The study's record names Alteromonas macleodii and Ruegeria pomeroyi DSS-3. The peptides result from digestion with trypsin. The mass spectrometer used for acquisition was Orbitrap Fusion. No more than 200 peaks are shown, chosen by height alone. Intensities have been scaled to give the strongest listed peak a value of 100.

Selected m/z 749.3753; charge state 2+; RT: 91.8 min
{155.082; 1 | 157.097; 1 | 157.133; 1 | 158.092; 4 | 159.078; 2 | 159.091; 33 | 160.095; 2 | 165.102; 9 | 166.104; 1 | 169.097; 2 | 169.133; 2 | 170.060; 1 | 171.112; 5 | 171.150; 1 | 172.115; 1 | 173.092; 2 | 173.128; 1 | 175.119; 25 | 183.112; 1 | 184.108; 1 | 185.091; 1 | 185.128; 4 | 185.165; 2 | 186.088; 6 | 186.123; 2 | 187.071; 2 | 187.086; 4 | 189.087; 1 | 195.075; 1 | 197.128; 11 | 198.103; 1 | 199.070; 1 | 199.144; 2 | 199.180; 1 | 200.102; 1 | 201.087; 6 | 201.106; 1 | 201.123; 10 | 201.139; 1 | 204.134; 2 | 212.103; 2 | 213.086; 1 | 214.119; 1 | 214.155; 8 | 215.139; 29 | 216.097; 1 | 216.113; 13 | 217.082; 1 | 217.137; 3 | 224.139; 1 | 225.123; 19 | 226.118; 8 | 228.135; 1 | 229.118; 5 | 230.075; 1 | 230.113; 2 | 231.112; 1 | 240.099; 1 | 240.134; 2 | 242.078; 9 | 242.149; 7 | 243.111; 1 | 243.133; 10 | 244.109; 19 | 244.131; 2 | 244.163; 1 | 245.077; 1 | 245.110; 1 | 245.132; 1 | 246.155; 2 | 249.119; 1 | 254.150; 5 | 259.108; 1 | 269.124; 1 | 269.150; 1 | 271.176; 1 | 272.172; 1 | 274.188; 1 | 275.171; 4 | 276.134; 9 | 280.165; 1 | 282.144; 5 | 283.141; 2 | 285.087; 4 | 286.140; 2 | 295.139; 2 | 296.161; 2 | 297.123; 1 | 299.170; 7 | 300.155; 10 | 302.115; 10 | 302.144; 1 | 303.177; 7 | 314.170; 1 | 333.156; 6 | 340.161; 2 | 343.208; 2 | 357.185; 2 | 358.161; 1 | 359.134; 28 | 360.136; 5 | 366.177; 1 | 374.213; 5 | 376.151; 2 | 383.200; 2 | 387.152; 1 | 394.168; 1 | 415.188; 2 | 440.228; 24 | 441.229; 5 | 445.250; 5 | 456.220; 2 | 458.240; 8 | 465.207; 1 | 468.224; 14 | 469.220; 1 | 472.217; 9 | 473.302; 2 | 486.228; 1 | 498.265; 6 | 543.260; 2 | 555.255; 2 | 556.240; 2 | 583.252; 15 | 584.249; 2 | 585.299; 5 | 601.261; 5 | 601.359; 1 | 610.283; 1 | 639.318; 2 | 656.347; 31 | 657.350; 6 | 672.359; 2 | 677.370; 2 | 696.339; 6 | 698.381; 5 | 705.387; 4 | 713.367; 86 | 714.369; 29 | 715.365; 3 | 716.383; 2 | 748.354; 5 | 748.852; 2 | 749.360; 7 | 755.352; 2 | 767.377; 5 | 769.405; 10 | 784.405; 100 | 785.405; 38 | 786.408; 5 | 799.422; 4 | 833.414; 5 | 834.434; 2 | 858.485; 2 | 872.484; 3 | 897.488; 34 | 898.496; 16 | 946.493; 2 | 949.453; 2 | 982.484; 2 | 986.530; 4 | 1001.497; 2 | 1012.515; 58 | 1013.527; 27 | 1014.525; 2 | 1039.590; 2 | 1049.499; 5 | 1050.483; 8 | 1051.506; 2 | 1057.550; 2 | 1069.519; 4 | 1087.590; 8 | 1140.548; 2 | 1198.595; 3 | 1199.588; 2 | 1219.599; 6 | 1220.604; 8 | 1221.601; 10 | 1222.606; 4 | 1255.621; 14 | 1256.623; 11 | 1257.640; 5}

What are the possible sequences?
ELGWDIAGPNAAGAR
P(correct): 99%
Alternative assignments: none close

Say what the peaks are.
784.405 y9+, 713.367 y8+, 1012.515 y11+, 785.405 y9+ 13C, 897.488 y10+, 159.091 immonium W, 656.347 y7+, 215.139 a2+, 714.369 y8+ 13C, 359.134 internal GWD, 1013.527 y11+ 13C, 175.119 y1+, 225.123 b2-H2O+, 244.109 internal GW, 898.496 y10+ 13C, 583.252 b5-H2O+, 1255.621 y13+, 468.224 b4-H2O+, 216.113 internal GW-CO, 1256.623 y13+ 13C, 300.155 b3+, 201.123 internal DI-CO, 243.133 b2+, 302.115 internal WD, 472.217 internal LGWD, 226.118 internal AGP, 303.177 y3+, 242.149 internal IAG, 696.339 b6-H2O+, 657.350 y7+ 13C, 186.088 internal NA, 786.408 y9+ 13C2, 282.144 b3-H2O+, 374.213 y4+, 445.250 y5+, 229.118 internal DI, 360.136 internal GWD 13C, 601.261 b5+, 171.112 internal LG, 767.377 b7-H2O+, 158.092 y1-NH3+, 185.128 internal IA, 1198.595 y12+, 357.185 y8++, 340.161 internal AGPN, 1014.525 y11+ 13C2, 283.141 internal PNA, 246.155 y2+, 1199.588 y12+ 13C, 212.103 internal PN, 160.095 immonium W 13C, 639.318 y7-NH3+, 200.102 internal AAG, 172.115 internal LG 13C, 269.124 internal GPN, 157.133 internal IA-CO, 184.108 internal PN-CO, 155.082 internal GP

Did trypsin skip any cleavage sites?
Zero.

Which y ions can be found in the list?
y1, y2, y3, y4, y5, y7, y8, y9, y10, y11, y12 and y13.

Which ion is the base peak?
m/z 784.405 corresponds to y9+, i.e. the last 9 residues (AGPNAAGAR), charge 1+.